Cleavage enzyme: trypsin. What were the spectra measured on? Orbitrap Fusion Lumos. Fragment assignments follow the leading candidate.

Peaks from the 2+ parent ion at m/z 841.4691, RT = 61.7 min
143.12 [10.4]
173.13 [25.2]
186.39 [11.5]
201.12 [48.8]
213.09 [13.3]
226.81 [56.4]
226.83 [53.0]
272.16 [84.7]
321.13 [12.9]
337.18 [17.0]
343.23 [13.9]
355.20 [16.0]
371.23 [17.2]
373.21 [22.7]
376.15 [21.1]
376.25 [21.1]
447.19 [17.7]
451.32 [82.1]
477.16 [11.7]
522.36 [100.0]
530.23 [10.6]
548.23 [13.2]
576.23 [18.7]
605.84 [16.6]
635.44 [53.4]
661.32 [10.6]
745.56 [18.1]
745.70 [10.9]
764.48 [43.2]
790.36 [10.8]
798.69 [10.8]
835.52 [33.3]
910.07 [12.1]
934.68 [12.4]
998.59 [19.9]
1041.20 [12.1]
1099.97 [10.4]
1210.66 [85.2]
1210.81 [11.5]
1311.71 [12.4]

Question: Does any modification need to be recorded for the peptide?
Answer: Yes, the peptide has a TMTpro tag on K13.

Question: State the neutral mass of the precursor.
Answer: 1680.924 Da, the result of (m/z minus 1.00728) times 2.

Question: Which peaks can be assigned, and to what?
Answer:
ion	m/z
y2	522.36
y8	1210.66
b3	272.16
y1	451.32
y3	635.44
b2	201.12
y4	764.48
y5	835.52
a2	173.13
PDY internal	376.15
y6	998.59
PDYAE internal	576.23
PDYA internal	447.19
b4	371.23
y8^2+	605.84
a4	343.23
PD internal	213.09
y9	1311.71

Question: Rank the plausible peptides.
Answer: TVAVTPDYAEIAK[TMTpro] (confident, 99%)